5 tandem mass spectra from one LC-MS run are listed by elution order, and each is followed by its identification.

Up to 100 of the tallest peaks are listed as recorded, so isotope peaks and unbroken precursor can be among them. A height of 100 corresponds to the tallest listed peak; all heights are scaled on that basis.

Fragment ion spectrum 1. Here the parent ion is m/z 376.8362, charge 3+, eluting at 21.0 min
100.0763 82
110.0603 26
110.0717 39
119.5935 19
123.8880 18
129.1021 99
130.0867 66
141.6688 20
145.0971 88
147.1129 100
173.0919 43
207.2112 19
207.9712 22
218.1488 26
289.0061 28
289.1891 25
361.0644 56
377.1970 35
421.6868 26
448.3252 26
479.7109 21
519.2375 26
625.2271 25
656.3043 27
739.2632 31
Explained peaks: [(147.1129, "y1 +K"), (218.1488, "y2 +A"), (289.1891, "y3 +A"), (145.0971, "y3 2+"), (519.2375, "y5 +DD"), (656.3043, "y6 +H"), (421.6868, "y8 2+ +AD"), (173.0919, "b2 +AT"), (129.1021, "y1-H2O"), (130.0867, "y1-NH3"), (110.0717, "H immonium")]
Proposed sequence: ATNADHDDAAK
Probability correct: 0.99
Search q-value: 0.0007 | Observed mass: 1127.487 Da

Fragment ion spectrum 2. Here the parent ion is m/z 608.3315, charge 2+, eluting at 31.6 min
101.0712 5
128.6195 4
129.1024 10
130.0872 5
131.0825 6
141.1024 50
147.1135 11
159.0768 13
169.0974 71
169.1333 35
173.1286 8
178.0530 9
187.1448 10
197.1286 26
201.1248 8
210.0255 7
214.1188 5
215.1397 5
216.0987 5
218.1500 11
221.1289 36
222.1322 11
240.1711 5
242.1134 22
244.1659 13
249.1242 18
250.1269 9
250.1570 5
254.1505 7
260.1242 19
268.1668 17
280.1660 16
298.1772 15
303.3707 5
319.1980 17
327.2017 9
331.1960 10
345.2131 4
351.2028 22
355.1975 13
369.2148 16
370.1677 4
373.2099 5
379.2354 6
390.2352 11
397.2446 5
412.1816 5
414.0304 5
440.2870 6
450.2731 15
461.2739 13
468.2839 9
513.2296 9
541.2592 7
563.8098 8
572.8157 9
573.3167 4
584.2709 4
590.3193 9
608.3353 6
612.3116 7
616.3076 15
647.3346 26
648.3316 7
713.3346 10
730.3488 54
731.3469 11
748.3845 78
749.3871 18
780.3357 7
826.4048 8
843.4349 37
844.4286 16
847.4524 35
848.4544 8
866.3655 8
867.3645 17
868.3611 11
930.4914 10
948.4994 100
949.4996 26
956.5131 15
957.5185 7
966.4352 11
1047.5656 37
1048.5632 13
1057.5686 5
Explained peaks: [(147.1135, "y1 +K"), (218.1500, "y2 +A"), (319.1980, "y3 +T"), (390.2352, "y4 +A"), (461.2739, "y5 +A"), (590.3193, "y6 +E"), (647.3346, "y7 +G"), (748.3845, "y8 +T"), (847.4524, "y9 +V"), (948.4994, "y10 +T"), (1047.5656, "y11 +V"), (572.8157, "y12 2+ +P"), (169.0974, "b2 +AP"), (268.1668, "b3 +V"), (369.2148, "b4 +T"), (468.2839, "b5 +V"), (129.1024, "y1-H2O"), (130.0872, "y1-NH3"), (201.1248, "y2-NH3"), (373.2099, "y4-NH3"), (930.4914, "y10-H2O"), (563.8098, "y12-H2O 2+"), (250.1570, "b3-H2O"), (351.2028, "b4-H2O"), (450.2731, "b5-H2O"), (141.1024, "a2"), (240.1711, "a3"), (440.2870, "a5"), (608.3353, "parent 2+"), (131.0825, "internal TG-CO"), (159.0768, "internal TG"), (169.1333, "internal PV-CO"), (197.1286, "internal PV"), (280.1660, "internal PVT-H2O"), (298.1772, "internal PVT"), (397.2446, "internal PVTV"), (573.3167, "y12 2+ iso1"), (749.3871, "y8 iso1"), (848.4544, "y9 iso1"), (949.4996, "y10 iso1"), (1048.5632, "y11 iso1")]
Proposed sequence: APVTVTGEAATAK
Probability correct: 0.99
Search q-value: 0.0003 | Observed mass: 1214.648 Da

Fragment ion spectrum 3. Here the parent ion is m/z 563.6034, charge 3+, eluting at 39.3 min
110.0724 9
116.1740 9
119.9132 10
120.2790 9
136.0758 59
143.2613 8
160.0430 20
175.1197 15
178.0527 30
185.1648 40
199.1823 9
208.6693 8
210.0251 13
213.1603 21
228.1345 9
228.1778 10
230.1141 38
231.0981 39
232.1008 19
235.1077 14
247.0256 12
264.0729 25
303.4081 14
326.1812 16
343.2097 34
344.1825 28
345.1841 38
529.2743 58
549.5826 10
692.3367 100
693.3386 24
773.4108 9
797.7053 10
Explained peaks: [(175.1197, "y1 +R"), (343.2097, "y3 +PA"), (529.2743, "y5 +GE"), (692.3367, "y6 +Y"), (213.1603, "b2 +LV"), (326.1812, "y3-NH3"), (185.1648, "a2"), (136.0758, "Y immonium"), (693.3386, "y6 iso1")]
Proposed sequence: LVYSSSC(cam)TVYGEPAR
Probability correct: 0.90
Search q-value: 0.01 | Observed mass: 1687.788 Da

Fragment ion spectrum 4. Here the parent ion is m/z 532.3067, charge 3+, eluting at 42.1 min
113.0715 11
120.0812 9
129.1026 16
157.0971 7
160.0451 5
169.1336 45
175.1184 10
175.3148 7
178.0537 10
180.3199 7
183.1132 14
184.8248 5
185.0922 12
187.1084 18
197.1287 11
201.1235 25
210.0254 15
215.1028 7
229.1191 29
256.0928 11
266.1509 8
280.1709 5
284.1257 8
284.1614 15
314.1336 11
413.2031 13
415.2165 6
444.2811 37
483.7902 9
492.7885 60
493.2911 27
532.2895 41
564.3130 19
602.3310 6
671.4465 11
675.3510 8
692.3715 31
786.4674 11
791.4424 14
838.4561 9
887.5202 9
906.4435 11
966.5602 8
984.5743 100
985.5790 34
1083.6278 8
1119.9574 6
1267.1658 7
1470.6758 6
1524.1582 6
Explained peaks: [(444.2811, "y4"), (671.4465, "y6 +VK"), (786.4674, "y7 +D"), (887.5202, "y8 +T"), (984.5743, "y9 +P"), (492.7885, "y9 2+"), (1083.6278, "y10 +V"), (229.1191, "b2 +LD"), (415.2165, "b4 +VS"), (129.1026, "y1-H2O"), (966.5602, "y9-H2O"), (483.7902, "y9-H2O 2+"), (791.4424, "b8-H2O"), (906.4435, "b9-H2O"), (201.1235, "a2"), (157.0971, "internal SP-CO"), (169.1336, "internal PV-CO"), (185.0922, "internal SP"), (187.1084, "internal VS"), (197.1287, "internal PV"), (215.1028, "internal DV"), (266.1509, "internal VSP-H2O"), (284.1614, "internal VSP"), (314.1336, "internal PTD"), (413.2031, "internal VPTD"), (493.2911, "y9 2+ iso1"), (985.5790, "y9 iso1")]
Proposed sequence: LDVSPVPTDVKPSLK
Probability correct: 0.99
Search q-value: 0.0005 | Observed mass: 1593.898 Da

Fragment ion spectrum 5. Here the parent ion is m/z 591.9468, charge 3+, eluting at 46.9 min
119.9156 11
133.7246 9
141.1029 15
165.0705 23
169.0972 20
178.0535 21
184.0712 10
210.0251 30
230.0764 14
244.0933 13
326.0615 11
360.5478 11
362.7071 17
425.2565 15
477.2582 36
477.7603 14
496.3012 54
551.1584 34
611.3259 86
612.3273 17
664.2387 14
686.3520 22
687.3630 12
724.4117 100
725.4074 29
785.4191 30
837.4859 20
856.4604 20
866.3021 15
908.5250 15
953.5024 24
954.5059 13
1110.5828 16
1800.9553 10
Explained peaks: [(425.2565, "y3 +HLR"), (496.3012, "y4 +A"), (611.3259, "y5 +D"), (724.4117, "y6 +L"), (362.7071, "y6 2+"), (837.4859, "y7 +I"), (908.5250, "y8 +A"), (1110.5828, "y10 +SD"), (551.1584, "b4"), (664.2387, "b5 +I"), (866.3021, "b7 +SD"), (244.0933, "internal DQ"), (612.3273, "y5 iso1")]
Proposed sequence: M(ox)C(cam)DQISDAILDAHLR
Probability correct: 0.99
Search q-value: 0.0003 | Observed mass: 1772.819 Da

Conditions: Digested with trypsin. Data were collected with HCD fragmentation on Q Exactive.